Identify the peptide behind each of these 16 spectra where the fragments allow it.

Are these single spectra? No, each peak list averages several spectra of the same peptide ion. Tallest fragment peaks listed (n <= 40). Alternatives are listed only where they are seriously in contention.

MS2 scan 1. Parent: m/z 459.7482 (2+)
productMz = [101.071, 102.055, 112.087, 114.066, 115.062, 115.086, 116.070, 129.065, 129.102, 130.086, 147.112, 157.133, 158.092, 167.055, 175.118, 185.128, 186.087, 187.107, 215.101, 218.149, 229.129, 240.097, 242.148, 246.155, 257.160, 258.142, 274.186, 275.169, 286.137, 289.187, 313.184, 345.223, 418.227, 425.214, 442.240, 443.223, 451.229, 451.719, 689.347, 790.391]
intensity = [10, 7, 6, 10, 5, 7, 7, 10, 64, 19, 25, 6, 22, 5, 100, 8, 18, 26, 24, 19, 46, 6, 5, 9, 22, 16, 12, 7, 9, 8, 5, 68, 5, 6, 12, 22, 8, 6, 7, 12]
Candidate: KTEEAAAAK 90%
Mods: none
Share of listed intensity explained: 24%
From protein: ATP-binding protein Uup (uup, P43672)
Stretches of unproven order: E3-A6
Interpreted peaks: 147.11 (y1), 218.15 (y2), 289.19 (y3), 689.35 (y7), 790.39 (y8), 129.10 (y1-H2O), 130.09 (y1-NH3), 451.23 (p-NH3++), 102.06 (immonium E)

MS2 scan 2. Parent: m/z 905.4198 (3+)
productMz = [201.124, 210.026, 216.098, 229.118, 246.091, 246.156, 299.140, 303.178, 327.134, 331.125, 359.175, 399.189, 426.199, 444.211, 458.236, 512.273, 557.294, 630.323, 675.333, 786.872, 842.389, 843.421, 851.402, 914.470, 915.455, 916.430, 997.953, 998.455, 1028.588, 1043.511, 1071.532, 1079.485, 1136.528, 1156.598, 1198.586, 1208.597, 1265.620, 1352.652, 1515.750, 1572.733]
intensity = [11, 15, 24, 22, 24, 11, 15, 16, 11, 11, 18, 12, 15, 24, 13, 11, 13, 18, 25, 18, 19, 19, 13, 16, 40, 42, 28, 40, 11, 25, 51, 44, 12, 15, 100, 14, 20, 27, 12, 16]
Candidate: LDTNIYYMQGYSGHGVTC[Carbamidomethyl]THLAGR 99%
Mods: carbamidomethylation on C18
Share of listed intensity explained: 58%
From protein: Gamma-glutamylputrescine oxidoreductase (puuB, P37906)
Stretches of unproven order: L1-D2, T3-N4, M8-Q9, G10-Y11, G15-V16, T17-L21, A22-R24
Interpreted peaks: 303.18 (y3), 915.46 (y8), 1071.53 (y10), 1208.60 (y11), 1265.62 (y12), 1352.65 (y13), 1572.73 (y15), 786.87 (y15++), 916.43 (y17++), 997.95 (y18++), 1079.49 (y19++), 229.12 (b2), 444.21 (b4), 557.29 (b5), 399.19 (y7-NH3++), 426.20 (b4-H2O), 201.12 (a2), 216.10 (int(TN)), 299.14 (int(YY-CO)), 327.13 (int(YY)), 331.13 (int(DTN)), 998.46 (y18++ isotope)

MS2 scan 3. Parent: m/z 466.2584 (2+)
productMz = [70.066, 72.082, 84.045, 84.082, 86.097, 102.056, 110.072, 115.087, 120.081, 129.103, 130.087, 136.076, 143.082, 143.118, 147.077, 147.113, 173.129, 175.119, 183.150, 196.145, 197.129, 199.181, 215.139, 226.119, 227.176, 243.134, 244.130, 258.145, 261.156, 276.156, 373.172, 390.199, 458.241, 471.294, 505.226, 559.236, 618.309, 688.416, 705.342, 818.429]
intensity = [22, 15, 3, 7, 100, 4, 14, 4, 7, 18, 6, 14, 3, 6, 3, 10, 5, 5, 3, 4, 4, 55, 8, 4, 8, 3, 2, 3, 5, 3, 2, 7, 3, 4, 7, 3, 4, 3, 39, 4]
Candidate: LISLDNEK 99%
Mods: none
Share of listed intensity explained: 66%
Stretches of unproven order: none
Interpreted peaks: 147.11 (y1), 276.16 (y2), 390.20 (y3), 505.23 (y4), 618.31 (y5), 705.34 (y6), 818.43 (y7), 227.18 (b2), 129.10 (y1-H2O), 130.09 (y1-NH3), 258.15 (y2-H2O), 373.17 (y3-NH3), 199.18 (a2), 84.05 (immonium E-H2O), 84.08 (immonium K-NH3), 86.10 (immonium L/I), 102.06 (immonium E)

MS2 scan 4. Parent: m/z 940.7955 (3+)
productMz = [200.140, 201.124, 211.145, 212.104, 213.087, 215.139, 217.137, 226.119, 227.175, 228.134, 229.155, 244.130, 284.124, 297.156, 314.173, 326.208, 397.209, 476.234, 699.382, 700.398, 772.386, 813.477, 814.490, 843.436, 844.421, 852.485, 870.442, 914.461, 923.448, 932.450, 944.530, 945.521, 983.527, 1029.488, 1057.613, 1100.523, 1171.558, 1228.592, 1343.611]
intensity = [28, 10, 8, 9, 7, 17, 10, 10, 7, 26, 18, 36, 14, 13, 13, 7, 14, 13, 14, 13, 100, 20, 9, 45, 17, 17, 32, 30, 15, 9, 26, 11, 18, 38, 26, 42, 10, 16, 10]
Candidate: KTQTGALIMIFDSADGAADAAPAQAEEK 90%
Mods: none
Share of listed intensity explained: 55%
From protein: Dihydrolipoyllysine-residue acetyltransferase component of pyruvate dehydrogenase complex (aceF, P06959)
Stretches of unproven order: K1-L7, F11-A14, P22-Q24, A25-K28
Interpreted peaks: 476.23 (y4), 772.39 (y7), 843.44 (y8), 914.46 (y9), 1029.49 (y10), 1100.52 (y11), 1171.56 (y12), 1228.59 (y13), 1343.61 (y14), 700.40 (b7), 813.48 (b8), 944.53 (b9), 1057.61 (b10), 227.18 (int(LI)), 297.16 (int(PAQ)), 814.49 (b8 isotope), 945.52 (b9 isotope)

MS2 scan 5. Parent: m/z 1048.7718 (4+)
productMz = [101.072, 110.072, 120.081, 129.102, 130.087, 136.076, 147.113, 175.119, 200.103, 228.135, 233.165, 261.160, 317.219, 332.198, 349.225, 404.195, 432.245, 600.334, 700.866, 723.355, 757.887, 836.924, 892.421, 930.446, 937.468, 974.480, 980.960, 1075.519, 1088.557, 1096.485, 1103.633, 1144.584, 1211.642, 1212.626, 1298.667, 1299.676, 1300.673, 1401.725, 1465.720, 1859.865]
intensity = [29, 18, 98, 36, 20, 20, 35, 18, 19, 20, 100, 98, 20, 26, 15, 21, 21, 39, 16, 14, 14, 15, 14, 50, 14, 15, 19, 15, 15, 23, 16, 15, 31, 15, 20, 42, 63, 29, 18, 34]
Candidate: LFAQGTSLDLSHPHVMGILN[Deamidated]VTPDSFSDGGTHNSLIDAVK 60%
Interpreted peaks: 147.11 (y1), 317.22 (y3), 432.25 (y4), 1211.64 (y12), 1859.87 (y18), 930.45 (y18++), 980.96 (y19++), 261.16 (b2), 332.20 (b3), 129.10 (y1-H2O), 130.09 (y1-NH3), 233.17 (a2), 200.10 (int(AQ)), 404.20 (int(FAQG)), 101.07 (immonium Q), 110.07 (immonium H), 120.08 (immonium F), 1212.63 (y12 isotope)

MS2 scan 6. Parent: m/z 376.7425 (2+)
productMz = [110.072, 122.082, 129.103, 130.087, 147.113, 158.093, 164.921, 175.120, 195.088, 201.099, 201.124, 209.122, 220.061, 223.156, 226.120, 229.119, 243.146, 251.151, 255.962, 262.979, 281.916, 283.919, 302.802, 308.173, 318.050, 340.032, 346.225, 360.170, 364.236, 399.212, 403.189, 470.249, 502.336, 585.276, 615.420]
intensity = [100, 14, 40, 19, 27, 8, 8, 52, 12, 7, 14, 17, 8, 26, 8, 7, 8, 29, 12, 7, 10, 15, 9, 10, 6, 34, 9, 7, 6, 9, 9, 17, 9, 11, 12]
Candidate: LHGGKLK 95%
Mods: none
Share of listed intensity explained: 41%
Stretches of unproven order: L1-H2, G4-L6
Interpreted peaks: 147.11 (y1), 502.34 (y5), 251.15 (b2), 308.17 (b3), 129.10 (y1-H2O), 130.09 (y1-NH3), 243.15 (int(GGK)), 110.07 (immonium H)

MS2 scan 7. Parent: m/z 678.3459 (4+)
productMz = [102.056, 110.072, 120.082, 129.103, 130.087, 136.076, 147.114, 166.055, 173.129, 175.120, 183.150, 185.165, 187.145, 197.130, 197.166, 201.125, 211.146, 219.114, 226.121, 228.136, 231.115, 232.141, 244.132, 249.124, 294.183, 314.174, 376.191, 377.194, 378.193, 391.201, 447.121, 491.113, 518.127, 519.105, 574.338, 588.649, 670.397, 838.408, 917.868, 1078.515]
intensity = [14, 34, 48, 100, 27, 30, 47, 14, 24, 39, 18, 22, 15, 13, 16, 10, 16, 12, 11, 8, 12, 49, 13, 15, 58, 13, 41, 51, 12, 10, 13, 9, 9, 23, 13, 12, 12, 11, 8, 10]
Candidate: KIITVDGDEIGEHQGLMYHTLGQR 60%
Interpreted peaks: 175.12 (y1), 574.34 (y5), 1078.52 (y19++), 670.40 (b6), 102.06 (immonium E), 110.07 (immonium H), 136.08 (immonium Y)

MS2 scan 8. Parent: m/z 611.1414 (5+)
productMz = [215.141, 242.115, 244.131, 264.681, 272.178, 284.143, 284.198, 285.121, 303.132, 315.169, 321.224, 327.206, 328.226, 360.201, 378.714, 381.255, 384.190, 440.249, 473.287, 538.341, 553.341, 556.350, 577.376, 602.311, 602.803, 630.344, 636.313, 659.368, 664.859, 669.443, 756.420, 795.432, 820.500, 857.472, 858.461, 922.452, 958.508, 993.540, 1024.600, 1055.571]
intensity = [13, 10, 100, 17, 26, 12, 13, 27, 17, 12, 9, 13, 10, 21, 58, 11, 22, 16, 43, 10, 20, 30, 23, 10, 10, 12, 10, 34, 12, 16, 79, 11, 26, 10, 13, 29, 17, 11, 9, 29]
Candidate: LKNTVLPSGLLFVAHKYDPTTPWINAR 90%
Mods: none
Share of listed intensity explained: 43%
From protein: Putative hydrolase YuaR (yuaR, P34211)
Stretches of unproven order: L1-V5, L6-D18, P19-T20, N25-R27
Interpreted peaks: 360.20 (y3), 473.29 (y4), 659.37 (y5), 756.42 (y6), 378.71 (y6++), 857.47 (y7), 1055.57 (y9), 556.35 (b5), 440.25 (b4-NH3), 538.34 (b5-H2O), 242.12 (int(PSG)), 284.14 (int(PW)), 284.20 (int(GLL)), 315.17 (int(NTV))

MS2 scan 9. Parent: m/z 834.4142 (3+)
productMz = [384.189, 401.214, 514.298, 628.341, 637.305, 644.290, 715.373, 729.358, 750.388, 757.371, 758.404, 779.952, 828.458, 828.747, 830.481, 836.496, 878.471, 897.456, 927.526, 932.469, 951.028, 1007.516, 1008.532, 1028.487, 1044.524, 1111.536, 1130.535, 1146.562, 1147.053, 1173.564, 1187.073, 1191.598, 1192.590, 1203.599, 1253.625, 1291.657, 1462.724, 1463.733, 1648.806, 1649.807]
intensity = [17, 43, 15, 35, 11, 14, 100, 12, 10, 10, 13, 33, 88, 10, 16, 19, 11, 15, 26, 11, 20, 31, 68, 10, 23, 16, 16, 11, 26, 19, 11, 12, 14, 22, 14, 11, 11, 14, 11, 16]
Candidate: KLGFSVEGELMHEFFINGQYR 90%
Mods: none
Share of listed intensity explained: 23%
From protein: Spermidine N(1)-acetyltransferase (speG, P0A951)
Stretches of unproven order: G3-F4, S5-M11, N17-R21
Interpreted peaks: 637.31 (y5), 750.39 (y6), 897.46 (y7), 1044.52 (y8), 1173.56 (y9), 1028.49 (y17++), 1130.54 (y19++), 1187.07 (y20++), 1191.60 (b11), 729.36 (b13++), 401.21 (b8-NH3++), 828.75 (p-NH3+++), 1192.59 (b11 isotope)

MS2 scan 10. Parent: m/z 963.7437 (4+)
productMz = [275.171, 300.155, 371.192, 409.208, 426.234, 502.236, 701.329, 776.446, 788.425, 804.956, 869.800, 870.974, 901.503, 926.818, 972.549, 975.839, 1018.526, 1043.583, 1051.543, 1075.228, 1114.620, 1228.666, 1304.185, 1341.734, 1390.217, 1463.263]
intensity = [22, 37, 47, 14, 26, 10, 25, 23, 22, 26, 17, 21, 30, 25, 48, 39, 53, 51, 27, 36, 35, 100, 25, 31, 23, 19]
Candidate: LGEAMQAVQFGNPAERNDIAMGPLINAAALERVEQK 90%
Mods: none
Share of listed intensity explained: 57%
From protein: Lactaldehyde dehydrogenase (aldA, P25553)
Stretches of unproven order: L1-E3, Q6-A7, V8-M21, P23-I25, E31-E34, Q35-K36
Interpreted peaks: 275.17 (y2), 788.43 (y6), 901.50 (y7), 972.55 (y8), 1043.58 (y9), 1114.62 (y10), 1228.67 (y11), 776.45 (y14++), 804.96 (y15++), 300.16 (b3), 371.19 (b4), 502.24 (b5), 701.33 (b7)

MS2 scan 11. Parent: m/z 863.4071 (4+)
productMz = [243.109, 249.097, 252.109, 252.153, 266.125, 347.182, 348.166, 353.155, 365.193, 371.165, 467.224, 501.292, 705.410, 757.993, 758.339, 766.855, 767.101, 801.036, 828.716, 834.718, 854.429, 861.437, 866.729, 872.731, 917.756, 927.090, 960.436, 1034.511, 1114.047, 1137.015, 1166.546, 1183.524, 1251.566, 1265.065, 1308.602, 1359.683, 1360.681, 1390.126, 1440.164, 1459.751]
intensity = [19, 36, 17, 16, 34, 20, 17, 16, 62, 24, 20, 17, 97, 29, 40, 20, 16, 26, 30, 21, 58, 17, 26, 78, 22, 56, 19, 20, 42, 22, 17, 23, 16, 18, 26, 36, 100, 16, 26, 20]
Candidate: LHHIMLDIHHAC[Carbamidomethyl]VEHGGEGEQTNYVQGANIA 60%
Interpreted peaks: 501.29 (b4), 1137.02 (b20++), 758.34 (b20+++), 801.04 (b21+++), 1251.57 (b22++), 834.72 (b22+++), 1308.60 (b23++), 872.73 (b23+++), 1390.13 (b24++), 927.09 (b24+++), 243.11 (int(GAN)), 252.11 (int(HGG)), 371.17 (int(QGAN))

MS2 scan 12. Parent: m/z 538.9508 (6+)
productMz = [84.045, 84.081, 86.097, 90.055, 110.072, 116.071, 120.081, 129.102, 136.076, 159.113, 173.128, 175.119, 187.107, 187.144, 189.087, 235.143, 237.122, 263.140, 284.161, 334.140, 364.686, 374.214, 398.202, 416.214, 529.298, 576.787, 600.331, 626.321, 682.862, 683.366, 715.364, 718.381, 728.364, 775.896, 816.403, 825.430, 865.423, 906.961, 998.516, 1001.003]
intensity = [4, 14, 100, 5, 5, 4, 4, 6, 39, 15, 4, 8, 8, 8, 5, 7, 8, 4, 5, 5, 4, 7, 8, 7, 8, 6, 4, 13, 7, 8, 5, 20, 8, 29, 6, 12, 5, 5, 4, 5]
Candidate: KGETLADTISVISTYVDAIVMRHPQEGAAR 99%
Mods: none
Share of listed intensity explained: 89%
From protein: Aspartate carbamoyltransferase catalytic subunit (pyrB, P0A786)
Stretches of unproven order: K1-T4, I9-I12, S13-T14, M21-R22, P24-E26, G27-A29
Interpreted peaks: 175.12 (y1), 374.21 (y4), 728.36 (y7), 364.69 (y7++), 865.42 (y8), 576.79 (y10++), 626.32 (y11++), 682.86 (y12++), 718.38 (y13++), 775.90 (y14++), 825.43 (y15++), 906.96 (y16++), 1001.00 (y18++), 416.21 (b4), 529.30 (b5), 600.33 (b6), 715.36 (b7), 816.40 (b8), 398.20 (b4-H2O), 998.52 (b10-H2O), 159.11 (int(SV-CO)), 187.11 (int(SV)), 189.09 (int(ST)), 235.14 (int(YV-CO)), 263.14 (int(YV)), 84.05 (immonium E-H2O), 84.08 (immonium K-NH3), 86.10 (immonium L/I), 110.07 (immonium H), 136.08 (immonium Y), 683.37 (y12++ isotope)

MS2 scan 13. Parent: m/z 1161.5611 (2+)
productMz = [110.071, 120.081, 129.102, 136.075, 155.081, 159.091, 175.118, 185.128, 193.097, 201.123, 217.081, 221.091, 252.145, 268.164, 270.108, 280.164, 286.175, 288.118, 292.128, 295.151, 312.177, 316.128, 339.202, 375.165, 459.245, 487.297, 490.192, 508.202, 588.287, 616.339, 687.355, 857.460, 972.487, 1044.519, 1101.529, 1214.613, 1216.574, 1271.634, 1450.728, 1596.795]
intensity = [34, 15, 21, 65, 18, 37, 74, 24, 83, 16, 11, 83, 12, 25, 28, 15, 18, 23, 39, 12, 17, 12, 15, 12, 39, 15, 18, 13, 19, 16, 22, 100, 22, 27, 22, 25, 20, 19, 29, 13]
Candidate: LATAWEGFTKGDWQN[Deamidated]EVNVR 90%
Mods: deamidation on N15
Share of listed intensity explained: 21%
From protein: Formate acetyltransferase 1 (pflB, P09373)
Stretches of unproven order: L1-A2, A4-N15, V17-V19
Interpreted peaks: 175.12 (y1), 487.30 (y4), 616.34 (y5), 185.13 (b2), 286.18 (b3), 268.16 (b3-H2O), 339.20 (b4-H2O), 120.08 (immonium F), 159.09 (immonium W)

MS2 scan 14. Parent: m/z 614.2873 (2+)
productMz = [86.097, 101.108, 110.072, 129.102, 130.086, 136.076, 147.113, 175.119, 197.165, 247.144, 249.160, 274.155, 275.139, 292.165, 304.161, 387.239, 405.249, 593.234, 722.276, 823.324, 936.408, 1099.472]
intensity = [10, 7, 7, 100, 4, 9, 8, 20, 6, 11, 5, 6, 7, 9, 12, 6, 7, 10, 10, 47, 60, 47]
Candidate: KYITEC[Carbamidomethyl]EER 99%
Mods: carbamidomethylation on C6
Share of listed intensity explained: 66%
From protein: Uncharacterized protein YcgB (ycgB, P29013)
Stretches of unproven order: C6-E7
Interpreted peaks: 175.12 (y1), 304.16 (y2), 593.23 (y4), 722.28 (y5), 823.32 (y6), 936.41 (y7), 1099.47 (y8), 292.17 (b2), 405.25 (b3), 274.16 (b2-H2O), 275.14 (b2-NH3), 387.24 (b3-H2O), 101.11 (a1), 86.10 (immonium L/I), 136.08 (immonium Y)

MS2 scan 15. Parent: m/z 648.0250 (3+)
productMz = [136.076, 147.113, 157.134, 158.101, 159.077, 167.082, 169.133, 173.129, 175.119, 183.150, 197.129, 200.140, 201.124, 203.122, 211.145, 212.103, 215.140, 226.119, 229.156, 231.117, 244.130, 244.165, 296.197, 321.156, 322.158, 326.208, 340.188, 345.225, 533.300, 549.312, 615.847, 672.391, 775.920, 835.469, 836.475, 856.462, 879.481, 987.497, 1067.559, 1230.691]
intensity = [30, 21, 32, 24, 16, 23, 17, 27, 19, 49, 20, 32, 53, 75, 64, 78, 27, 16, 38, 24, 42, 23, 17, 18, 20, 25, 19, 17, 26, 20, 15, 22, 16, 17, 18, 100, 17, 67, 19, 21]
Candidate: LATGAN[Deamidated]ALDTAAAIRAELAK 60%
Interpreted peaks: 147.11 (y1), 879.48 (y18++), 200.14 (y2-H2O), 201.12 (y2-NH3), 549.31 (y11-NH3++), 157.13 (a2)

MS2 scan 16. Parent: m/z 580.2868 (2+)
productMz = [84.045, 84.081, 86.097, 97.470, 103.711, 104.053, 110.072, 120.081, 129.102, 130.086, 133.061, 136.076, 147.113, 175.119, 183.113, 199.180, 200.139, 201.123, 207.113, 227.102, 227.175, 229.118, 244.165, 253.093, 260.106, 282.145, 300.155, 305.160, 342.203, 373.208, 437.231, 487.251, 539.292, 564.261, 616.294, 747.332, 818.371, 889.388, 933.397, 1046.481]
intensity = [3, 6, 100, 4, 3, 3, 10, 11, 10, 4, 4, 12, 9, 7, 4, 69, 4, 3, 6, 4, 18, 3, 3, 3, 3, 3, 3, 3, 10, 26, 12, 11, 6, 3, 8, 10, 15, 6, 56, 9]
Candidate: LLDAMENPEK 99%
Mods: none
Share of listed intensity explained: 78%
From protein: Formate acetyltransferase 1 (pflB, P09373)
Stretches of unproven order: P8-E9
Interpreted peaks: 147.11 (y1), 373.21 (y3), 487.25 (y4), 616.29 (y5), 747.33 (y6), 818.37 (y7), 933.40 (y8), 1046.48 (y9), 227.18 (b2), 342.20 (b3), 129.10 (y1-H2O), 130.09 (y1-NH3), 199.18 (a2), 201.12 (int(LD-CO)), 227.10 (int(PE)), 229.12 (int(LD)), 300.16 (int(LDA)), 84.05 (immonium E-H2O), 84.08 (immonium K-NH3), 86.10 (immonium L/I), 104.05 (immonium M)

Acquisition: The sample material stems from Escherichia coli. Frag. method: HCD.